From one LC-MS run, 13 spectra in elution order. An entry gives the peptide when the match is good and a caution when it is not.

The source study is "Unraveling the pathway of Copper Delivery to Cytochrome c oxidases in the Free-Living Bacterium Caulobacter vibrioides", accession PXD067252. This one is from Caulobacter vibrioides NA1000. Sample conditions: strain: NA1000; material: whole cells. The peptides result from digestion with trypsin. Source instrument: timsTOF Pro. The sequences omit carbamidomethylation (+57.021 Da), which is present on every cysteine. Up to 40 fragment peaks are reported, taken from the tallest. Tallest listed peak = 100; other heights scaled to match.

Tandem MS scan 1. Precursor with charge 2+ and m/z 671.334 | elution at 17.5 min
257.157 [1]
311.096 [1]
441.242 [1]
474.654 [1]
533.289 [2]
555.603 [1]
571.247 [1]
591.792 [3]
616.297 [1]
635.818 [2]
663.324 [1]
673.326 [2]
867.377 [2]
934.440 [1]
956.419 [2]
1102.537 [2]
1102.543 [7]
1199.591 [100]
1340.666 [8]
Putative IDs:
1) AAPPASAQDAEVSK [90%]
Molecular formula: C56H92N16O22
Bond coverage: 5 of 13
Marked peaks:
533.29,y(5)
934.44,y(9)
1102.54,y(11)
1199.59,y(12)
635.82,y(13)(2+)

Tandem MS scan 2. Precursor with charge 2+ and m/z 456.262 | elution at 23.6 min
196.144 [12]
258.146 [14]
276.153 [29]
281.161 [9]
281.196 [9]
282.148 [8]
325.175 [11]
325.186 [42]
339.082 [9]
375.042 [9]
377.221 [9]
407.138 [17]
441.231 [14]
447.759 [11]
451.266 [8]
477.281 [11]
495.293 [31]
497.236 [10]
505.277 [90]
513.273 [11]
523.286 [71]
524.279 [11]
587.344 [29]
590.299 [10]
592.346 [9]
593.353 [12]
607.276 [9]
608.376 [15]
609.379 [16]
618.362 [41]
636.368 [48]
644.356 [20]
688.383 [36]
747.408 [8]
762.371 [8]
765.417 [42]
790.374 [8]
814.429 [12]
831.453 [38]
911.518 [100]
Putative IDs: no confident match

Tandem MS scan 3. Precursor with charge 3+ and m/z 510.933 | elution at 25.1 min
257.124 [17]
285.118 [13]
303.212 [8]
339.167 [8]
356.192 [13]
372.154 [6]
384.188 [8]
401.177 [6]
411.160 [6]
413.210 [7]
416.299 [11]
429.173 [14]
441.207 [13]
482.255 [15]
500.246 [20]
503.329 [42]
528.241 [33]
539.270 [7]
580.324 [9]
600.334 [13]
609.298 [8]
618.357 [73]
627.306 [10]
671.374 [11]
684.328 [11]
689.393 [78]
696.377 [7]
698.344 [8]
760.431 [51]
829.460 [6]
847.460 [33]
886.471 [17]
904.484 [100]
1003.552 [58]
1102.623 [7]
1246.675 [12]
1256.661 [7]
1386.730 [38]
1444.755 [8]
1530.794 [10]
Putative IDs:
1) S[-18.0106]GSASGVVGSAADSLKR [35%]
2) SGS[-18.0106]ASGVVGSAADSLKR [35%]
3) SGSAS[-18.0106]GVVGSAADSLKR [20%]
Localization is not certain.
Marked peaks (top candidate):
303.21,y(2)
416.30,y(3)
503.33,y(4)
618.36,y(5)
689.39,y(6)
760.43,y(7)
847.46,y(8)
904.48,y(9)
1003.55,y(10)
1102.62,y(11)
580.32,y(12)(2+)
1246.68,y(13)
285.12,b(4)
372.15,b(5)
429.17,b(6)
528.24,b(7)
627.31,b(8)
684.33,b(9)
829.46,y(8)-18
886.47,y(9)-18
1386.73,y(15)-18
411.16,b(6)-18
609.30,b(8)-18
257.12,a(4)
401.18,a(6)
500.25,a(7)
1530.79,precursor

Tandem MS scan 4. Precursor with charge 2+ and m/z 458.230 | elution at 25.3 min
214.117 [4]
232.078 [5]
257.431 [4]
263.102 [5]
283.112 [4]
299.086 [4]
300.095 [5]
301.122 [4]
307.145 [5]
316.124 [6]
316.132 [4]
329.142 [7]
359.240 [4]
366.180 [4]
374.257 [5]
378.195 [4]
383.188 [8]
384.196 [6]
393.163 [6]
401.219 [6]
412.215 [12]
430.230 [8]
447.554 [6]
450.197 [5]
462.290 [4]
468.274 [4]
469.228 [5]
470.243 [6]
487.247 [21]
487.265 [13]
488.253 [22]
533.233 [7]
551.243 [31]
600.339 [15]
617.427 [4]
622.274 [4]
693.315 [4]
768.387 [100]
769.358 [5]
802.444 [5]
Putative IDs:
1) FE[-18.0106]GLGPDAK [85%]
Molecular formula: C42H62N10O13
Bond coverage: 5 of 8
Marked peaks:
430.23,y(4)
487.25,y(5)
600.34,y(6)
768.39,y(8)
316.13,b(3)
769.36,b(8)
412.22,y(4)-18

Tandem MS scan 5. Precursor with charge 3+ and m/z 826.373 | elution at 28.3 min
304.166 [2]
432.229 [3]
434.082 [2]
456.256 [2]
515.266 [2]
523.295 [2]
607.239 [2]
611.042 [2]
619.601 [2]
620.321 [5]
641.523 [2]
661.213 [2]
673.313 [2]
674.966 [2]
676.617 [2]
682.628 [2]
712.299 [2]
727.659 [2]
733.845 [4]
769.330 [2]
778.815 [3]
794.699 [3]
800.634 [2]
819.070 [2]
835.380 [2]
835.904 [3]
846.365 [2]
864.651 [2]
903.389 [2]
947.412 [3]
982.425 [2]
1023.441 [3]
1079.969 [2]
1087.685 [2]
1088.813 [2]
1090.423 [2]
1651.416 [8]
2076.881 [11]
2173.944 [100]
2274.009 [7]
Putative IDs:
1) GFVPGGASLHNCMSDHGPDVASHK [50%]
Marked peaks:
846.37,y(15)(2+)
2076.88,y(20)
2173.94,y(21)
304.17,b(3)
515.27,b(6)
523.30,y(5)-18
712.30,y(13)-17(2+)

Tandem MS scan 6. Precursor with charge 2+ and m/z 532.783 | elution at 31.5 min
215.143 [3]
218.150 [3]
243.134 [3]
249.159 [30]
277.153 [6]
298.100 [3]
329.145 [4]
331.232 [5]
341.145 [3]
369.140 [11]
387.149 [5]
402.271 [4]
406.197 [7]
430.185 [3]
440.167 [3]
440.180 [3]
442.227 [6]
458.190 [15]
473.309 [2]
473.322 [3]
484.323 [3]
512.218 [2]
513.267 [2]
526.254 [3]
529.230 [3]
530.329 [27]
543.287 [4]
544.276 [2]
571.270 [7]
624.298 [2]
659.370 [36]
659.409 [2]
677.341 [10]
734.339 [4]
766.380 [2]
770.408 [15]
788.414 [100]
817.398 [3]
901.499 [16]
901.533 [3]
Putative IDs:
1) YIEEGAAIAK [99%]
Molecular formula: C48H77N11O16
Bond coverage: 8 of 9
Marked peaks:
218.15,y(2)
331.23,y(3)
402.27,y(4)
473.31,y(5)
530.33,y(6)
659.37,y(7)
788.41,y(8)
901.50,y(9)
277.15,b(2)
406.20,b(3)
734.34,b(7)
770.41,y(8)-18
249.16,a(2)
243.13,int IE
329.15,int EGAA
387.15,int EEGA

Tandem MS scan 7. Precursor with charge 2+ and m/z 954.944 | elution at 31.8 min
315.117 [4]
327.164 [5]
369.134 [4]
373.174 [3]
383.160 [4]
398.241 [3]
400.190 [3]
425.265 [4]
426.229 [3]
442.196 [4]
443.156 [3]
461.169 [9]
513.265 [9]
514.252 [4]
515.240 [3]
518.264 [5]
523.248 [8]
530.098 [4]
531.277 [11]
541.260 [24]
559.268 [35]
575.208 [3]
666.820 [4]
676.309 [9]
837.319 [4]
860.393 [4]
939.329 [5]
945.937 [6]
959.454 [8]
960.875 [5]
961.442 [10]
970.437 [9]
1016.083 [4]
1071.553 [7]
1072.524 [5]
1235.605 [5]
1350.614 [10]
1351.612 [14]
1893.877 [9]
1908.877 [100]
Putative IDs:
1) MEAEGGVYLVN[+0.9840]EQQNAR [25%]
2) MEAEGGVYLVNEQQN[+0.9840]AR [25%]
3) MEAEGGVYLVNEQQ[+0.9840]NAR [20%]
4) MEAEGGVYLVNEQ[+0.9840]QNAR [20%]
Localization is not certain.
Marked peaks (top candidate):
860.39,y(7)
959.45,y(8)
1072.52,y(9)
1235.61,y(10)
461.17,b(4)
575.21,b(6)
443.16,b(4)-18
945.94,precursor-18(2+)
1908.88,precursor

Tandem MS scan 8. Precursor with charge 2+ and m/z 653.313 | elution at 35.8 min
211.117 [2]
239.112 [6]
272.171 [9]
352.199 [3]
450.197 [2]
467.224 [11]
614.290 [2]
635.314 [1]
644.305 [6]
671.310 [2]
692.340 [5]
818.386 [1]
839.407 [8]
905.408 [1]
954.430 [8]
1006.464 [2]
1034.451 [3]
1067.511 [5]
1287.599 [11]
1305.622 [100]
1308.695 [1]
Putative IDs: unassigned

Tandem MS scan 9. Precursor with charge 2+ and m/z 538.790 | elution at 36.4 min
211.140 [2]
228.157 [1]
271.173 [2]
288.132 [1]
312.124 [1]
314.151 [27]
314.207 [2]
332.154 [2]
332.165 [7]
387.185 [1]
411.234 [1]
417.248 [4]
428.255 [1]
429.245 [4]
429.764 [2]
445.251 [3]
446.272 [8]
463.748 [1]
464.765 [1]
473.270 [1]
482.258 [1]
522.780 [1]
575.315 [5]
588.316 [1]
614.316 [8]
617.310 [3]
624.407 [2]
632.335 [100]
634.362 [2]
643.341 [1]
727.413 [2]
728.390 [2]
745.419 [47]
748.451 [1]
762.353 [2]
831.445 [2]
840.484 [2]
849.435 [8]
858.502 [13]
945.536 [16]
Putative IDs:
1) MSLLGETGLR [99%]
Molecular formula: C45H81N13O15S
Bond coverage: 6 of 9
Marked peaks:
446.27,y(4)
575.32,y(5)
632.34,y(6)
745.42,y(7)
858.50,y(8)
945.54,y(9)
473.27,y(9)(2+)
332.17,b(3)
445.25,b(4)
271.17,y(2)-17
428.26,y(4)-18
429.25,y(4)-17
614.32,y(6)-18
727.41,y(7)-18
728.39,y(7)-17
840.48,y(8)-18
464.77,y(9)-17(2+)
314.15,b(3)-18
314.21,int SLL

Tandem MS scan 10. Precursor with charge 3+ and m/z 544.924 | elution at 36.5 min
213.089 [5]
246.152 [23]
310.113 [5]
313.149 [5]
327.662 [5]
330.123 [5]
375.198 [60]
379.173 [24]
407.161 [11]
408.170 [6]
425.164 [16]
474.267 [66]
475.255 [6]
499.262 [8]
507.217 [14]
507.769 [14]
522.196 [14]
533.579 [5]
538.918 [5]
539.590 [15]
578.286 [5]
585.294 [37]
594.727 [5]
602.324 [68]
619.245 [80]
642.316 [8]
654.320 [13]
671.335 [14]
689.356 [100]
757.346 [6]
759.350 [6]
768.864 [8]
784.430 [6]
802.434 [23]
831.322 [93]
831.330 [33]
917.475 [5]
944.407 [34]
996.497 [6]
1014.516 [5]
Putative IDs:
1) PGDHPDPDLSQVEAR [99%]
Molecular formula: C68H105N21O26
Bond coverage: 9 of 14
Marked peaks:
246.15,y(2)
375.20,y(3)
474.27,y(4)
602.32,y(5)
689.36,y(6)
802.43,y(7)
917.48,y(8)
1014.52,y(9)
507.77,y(9)(2+)
407.16,b(4)
619.25,b(6)
831.33,b(8)
944.41,b(9)
585.29,y(5)-17
671.34,y(6)-18
784.43,y(7)-18
996.50,y(9)-18
759.35,y(14)-18(2+)
507.22,b(10)-18(2+)
379.17,a(4)
538.92,precursor-18(3+)
310.11,int GDH
425.16,int PDPD

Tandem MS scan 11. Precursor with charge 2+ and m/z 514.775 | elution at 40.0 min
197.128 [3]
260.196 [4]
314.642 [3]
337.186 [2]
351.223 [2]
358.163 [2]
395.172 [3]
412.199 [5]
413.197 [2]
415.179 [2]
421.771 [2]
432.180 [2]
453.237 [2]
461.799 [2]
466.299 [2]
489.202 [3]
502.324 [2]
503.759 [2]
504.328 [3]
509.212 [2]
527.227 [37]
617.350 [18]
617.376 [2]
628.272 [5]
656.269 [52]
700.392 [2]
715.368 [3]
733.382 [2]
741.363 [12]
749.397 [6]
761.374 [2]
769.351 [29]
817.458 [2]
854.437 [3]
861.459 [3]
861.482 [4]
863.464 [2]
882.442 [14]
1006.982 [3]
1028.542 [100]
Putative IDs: unidentified

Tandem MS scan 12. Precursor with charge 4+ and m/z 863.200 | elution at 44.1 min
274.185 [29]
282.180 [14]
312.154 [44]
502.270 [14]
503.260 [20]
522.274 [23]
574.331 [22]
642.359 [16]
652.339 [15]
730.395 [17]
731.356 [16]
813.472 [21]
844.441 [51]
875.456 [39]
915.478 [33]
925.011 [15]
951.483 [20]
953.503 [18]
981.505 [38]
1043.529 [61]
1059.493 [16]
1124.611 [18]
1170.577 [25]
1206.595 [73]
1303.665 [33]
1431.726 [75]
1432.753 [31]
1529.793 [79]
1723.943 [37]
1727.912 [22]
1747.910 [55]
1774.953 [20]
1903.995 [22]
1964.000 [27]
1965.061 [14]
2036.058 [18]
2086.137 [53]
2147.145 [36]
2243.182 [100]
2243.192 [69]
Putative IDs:
1) KGLSDETLAQYPLAGGVFAVPVDVAGQPQHEVR selected as M+1 [65%]
2) KGLSDETLAQYPLAGGVFAVPVDVAGQ[+0.9840]PQHEVR [10%]
3) KGLSDETLAQYPLAGGVFAVPVDVAGQPQ[+0.9840]HEVR [10%]
Marked peaks (top candidate):
274.19,y(2)
1431.73,y(13)
981.51,y(19)(2+)
2243.19,y(22)
731.36,b(7)
844.44,b(8)
915.48,b(9)
1043.53,b(10)
522.27,b(10)(2+)
1206.60,b(11)
1303.67,b(12)
652.34,b(12)(2+)
875.46,y(7)-18
282.18,b(3)-17
951.48,b(19)-17(2+)
312.15,int PVD

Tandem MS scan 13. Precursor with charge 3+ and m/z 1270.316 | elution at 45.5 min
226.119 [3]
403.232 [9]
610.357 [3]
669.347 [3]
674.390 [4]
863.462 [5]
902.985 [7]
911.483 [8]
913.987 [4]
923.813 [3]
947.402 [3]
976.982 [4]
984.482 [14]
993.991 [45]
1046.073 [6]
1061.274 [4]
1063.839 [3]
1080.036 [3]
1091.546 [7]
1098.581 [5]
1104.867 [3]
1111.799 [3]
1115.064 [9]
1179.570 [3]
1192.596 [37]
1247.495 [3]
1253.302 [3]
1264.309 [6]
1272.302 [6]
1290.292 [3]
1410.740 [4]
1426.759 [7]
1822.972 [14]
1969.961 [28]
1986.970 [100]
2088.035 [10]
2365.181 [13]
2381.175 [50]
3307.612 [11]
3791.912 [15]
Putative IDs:
1) ASGVVNTENLLNTLPQ[+0.9840]AVPGITSNVNNGSNGTATVDLR [35%]
2) ASGVVNTENLLNTLPQAVPGITSNVNNGSNGTATVDLR selected as M+1 [20%]
Marked peaks (top candidate):
403.23,y(3)
674.39,y(6)
1986.97,y(20)
993.99,y(20)(2+)
1098.58,b(11)
1426.76,b(14)
1822.97,b(18)
3307.61,b(34)
1969.96,y(20)-17
2365.18,y(24)-18
1264.31,precursor-18(3+)